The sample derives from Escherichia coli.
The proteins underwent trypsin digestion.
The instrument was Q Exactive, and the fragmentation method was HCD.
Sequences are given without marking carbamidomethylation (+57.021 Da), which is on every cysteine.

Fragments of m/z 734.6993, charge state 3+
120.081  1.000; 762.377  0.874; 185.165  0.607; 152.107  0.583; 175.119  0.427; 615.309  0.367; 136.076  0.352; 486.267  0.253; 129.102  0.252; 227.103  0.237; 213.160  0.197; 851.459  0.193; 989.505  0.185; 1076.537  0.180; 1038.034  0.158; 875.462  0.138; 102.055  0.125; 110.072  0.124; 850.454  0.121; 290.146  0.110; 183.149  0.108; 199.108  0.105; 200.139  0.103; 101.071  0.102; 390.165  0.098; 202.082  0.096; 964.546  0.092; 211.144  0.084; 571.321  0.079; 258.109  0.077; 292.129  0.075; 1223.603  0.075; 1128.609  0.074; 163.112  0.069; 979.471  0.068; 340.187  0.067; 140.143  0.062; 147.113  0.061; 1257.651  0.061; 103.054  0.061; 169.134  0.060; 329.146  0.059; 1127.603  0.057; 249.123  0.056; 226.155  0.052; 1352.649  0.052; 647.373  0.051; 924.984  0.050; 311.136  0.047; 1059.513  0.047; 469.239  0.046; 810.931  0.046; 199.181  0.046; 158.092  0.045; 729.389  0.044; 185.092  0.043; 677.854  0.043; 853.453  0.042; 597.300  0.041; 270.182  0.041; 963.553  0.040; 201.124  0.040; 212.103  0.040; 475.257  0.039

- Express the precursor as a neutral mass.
  2201.076 Da, calculated as (m/z − 1.00728) × 3.

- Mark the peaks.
  175.119: y1 +R
290.146: y2 +D
486.267: y3 +K(cr)
615.309: y4 +E
762.377: y5 +F
875.462: y6 +I
989.505: y7 +N
1076.537: y8 +S
1223.603: y9 +F
1352.649: y10 +E
213.160: b2 +VI
270.182: b3 +G
979.471: b9
158.092: y1-17
469.239: y3-17
597.300: y4-18
1059.513: y8-17
185.165: a2
202.082: internal SN
258.109: internal QE
292.129: internal YQ
101.071: immonium Q
102.055: immonium E
120.081: immonium F
136.076: immonium Y

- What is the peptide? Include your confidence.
  VIGSTTYQEFSNIFEK(cr)DR, probability 0.90

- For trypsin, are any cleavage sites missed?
  None.

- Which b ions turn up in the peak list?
  b2, b3 and b9.